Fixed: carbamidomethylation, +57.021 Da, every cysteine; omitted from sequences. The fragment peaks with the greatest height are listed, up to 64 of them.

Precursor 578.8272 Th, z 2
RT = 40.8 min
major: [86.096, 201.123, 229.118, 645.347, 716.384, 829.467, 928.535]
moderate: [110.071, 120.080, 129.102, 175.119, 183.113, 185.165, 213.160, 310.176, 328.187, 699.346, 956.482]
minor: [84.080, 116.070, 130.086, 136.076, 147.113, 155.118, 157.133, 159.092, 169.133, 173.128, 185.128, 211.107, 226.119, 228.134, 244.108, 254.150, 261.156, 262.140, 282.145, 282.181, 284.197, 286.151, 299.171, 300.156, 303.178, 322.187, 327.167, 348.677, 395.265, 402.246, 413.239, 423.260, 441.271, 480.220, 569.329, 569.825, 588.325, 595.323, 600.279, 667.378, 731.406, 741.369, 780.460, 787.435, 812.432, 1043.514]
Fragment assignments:
| m/z | ion |
|---|---|
| 175.119 | y1 +R |
| 303.178 | y2 +Q |
| 402.246 | y3 +V |
| 588.325 | y4 +W |
| 645.347 | y5 +G |
| 716.384 | y6 +A |
| 829.467 | y7 +L |
| 928.535 | y8 +V |
| 229.118 | b2 +EV |
| 328.187 | b3 +V |
| 441.271 | b4 +L |
| 569.329 | b6 +AG |
| 286.151 | y2-17 |
| 211.107 | b2-18 |
| 310.176 | b3-18 |
| 423.260 | b4-18 |
| 201.123 | a2 |
| 569.825 | prec-18(2+) |
| 157.133 | internal-LA-28 |
| 185.128 | internal-LA |
| 185.165 | internal-VL-28 |
| 213.160 | internal-VL |
| 228.134 | internal-VQ |
| 244.108 | internal-GW |
| 284.197 | internal-VLA |
| 86.096 | immonium L/I |
| 159.092 | immonium W |
Putative IDs:
#1 EVVLAGWVQR	99%
Molecular formula: C53H85N15O14; Calculated monoisotopic mass: 1155.6400 Da; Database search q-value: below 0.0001; Source protein: Aspartate--tRNA ligase (aspS, A0A2D3NFK7); Taxon: Prevotella intermedia; Measured neutral mass: 1155.640 Da
Probably co-isolated: LSGSIVYFDR, 2+, precursor 578.80. Ions: y4 600.279, y5 699.346, y6 812.432, y8 956.482, y9 1043.514

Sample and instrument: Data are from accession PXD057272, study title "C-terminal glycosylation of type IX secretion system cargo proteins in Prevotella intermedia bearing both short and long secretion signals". The analysed material came from Prevotella intermedia ATCC 25611 = DSM 20706. Sample conditions: strain: ATCC 25611; medium: brain-heart infusion and tryptic soy broth with hemin, vitamin K and cysteine; time: 24 h growth. The protease here was trypsin. The instrument used was Orbitrap Fusion Lumos.